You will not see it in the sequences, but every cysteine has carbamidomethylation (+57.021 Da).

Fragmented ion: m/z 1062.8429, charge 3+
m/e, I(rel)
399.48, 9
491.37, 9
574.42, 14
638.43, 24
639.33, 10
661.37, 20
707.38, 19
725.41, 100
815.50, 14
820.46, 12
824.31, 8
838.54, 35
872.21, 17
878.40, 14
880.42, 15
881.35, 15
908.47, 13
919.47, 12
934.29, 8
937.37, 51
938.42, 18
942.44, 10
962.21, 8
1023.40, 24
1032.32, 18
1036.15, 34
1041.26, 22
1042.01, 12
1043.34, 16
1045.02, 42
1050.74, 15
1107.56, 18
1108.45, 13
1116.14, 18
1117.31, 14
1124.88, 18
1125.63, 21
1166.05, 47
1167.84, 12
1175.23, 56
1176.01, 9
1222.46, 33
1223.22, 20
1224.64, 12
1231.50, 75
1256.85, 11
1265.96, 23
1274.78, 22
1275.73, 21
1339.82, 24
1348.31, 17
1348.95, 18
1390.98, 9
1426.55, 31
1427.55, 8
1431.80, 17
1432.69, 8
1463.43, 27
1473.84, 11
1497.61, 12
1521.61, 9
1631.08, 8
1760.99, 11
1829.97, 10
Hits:
  Q[+0.9840]LYEEEIRELQSQISDTSVVLSM[+15.9949]DNSR [0.40]
  QLYEEEIRELQSQ[+0.9840]ISDTSVVLSM[+15.9949]DNSR [0.25]
  QLYEEEIRELQ[+0.9840]SQISDTSVVLSM[+15.9949]DNSR [0.25]
Protein's organism: Homo sapiens
Peak labels (first sequence): 491.37 (y4); 638.43 (y5); 639.33 (y5+i); 707.38 (y6-H2O); 725.41 (y6); 815.50 (b13-H2O(2+)); 820.46 (y7-H2O); 824.31 (b13(2+)); 838.54 (y7); 872.21 (b14-H2O(2+)); 878.40 (y16(2+) or a7); 919.47 (y8-H2O); 937.37 (y8); 938.42 (y8+i); 942.44 (y17(2+)); 1125.63 (b19(2+)); 1166.05 (b20-H2O(2+)); 1175.23 (b20(2+)); 1224.64 (y11); 1231.50 (b21(2+)); 1339.82 (y12); 1348.95 (b23(2+)); 1426.55 (y13); 1427.55 (y13+i); 1463.43 (b25(2+)); 1760.99 (b14); 1829.97 (b15-H2O)

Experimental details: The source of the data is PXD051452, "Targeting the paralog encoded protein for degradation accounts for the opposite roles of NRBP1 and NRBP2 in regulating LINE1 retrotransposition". This one is from Homo sapiens. The study asks how the paralogous pseudokinases NRBP1 and NRBP2 regulate LINE1 retrotransposition. Endogenous NRBP1/2 was immunoprecipitated from MCF-7 cells with an antibody recognising both proteins and compared with a normal rabbit IgG control, in three replicates, to define the interactome. Digestion: trypsin. Fragment tolerance: 0.5 m/z.